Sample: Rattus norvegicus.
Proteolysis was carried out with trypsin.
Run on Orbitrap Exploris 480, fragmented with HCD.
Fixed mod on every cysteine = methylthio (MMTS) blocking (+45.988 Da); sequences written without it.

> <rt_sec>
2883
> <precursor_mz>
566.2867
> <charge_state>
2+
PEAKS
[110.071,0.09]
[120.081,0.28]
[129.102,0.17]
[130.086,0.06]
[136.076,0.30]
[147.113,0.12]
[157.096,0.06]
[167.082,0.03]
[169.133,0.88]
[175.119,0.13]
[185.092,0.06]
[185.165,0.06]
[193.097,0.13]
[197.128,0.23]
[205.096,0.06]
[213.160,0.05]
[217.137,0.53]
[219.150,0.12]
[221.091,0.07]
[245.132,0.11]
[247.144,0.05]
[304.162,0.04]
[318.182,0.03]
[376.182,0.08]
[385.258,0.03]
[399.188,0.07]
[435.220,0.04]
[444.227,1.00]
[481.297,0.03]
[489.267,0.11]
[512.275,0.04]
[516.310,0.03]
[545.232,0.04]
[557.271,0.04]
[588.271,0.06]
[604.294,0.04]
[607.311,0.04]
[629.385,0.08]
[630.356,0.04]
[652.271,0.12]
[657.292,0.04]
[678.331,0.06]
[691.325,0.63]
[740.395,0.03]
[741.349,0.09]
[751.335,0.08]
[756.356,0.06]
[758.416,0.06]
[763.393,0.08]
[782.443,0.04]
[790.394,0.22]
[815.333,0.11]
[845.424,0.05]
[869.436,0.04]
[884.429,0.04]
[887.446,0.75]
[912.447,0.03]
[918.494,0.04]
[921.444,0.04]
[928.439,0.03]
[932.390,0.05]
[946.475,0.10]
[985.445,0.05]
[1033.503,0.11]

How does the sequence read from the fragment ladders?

With a charge of 2+, the precursor at m/z 566.2867 amounts to 1130.559 Da as a neutral molecule.

y ions, from the C-terminus, starting at water plus a proton (19.018):
y1 147.113: +128.095 = K
y3 376.182: +229.069 = a gap (could be D + N, in either order)
y4 489.267: +113.085 = L/I
y5 604.294: +115.027 = D
y6 691.325: +87.031 = S
y7 790.394: +99.069 = V
y8 887.446: +97.052 = P
Going from the last y ion to the whole peptide (MH+): 244.12 = a gap (could be F + P, or L/I + M, in either order)

Combined: [244.12 Da]PVSDL[229.069 Da]K. These steps give only the mass of each gap. Read L as L or I.

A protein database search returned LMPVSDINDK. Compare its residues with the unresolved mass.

244.12 Da is LM, whose residues add up to 244.125.
229.069 Da is ND, whose residues add up to 229.070.
Whole peptide: calculated 1130.564 Da, measured 1130.559.

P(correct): 90%
Labelled peaks:
| m/z | ion |
|---|---|
| 147.113 | y1 |
| 376.182 | y3 |
| 489.267 | y4 |
| 604.294 | y5 |
| 691.325 | y6 |
| 790.394 | y7 |
| 887.446 | y8 |
| 444.227 | y8^2+ |
| 245.132 | b2 |
| 129.102 | y1-H2O |
| 130.086 | y1-NH3 |
| 869.436 | y8-H2O |
| 435.220 | y8-H2O^2+ |
| 217.137 | a2 |
| 169.133 | int(PV-CO) |
| 197.128 | int(PV) |
| 399.188 | int(PVSD) |
| 512.275 | int(PVSDI) |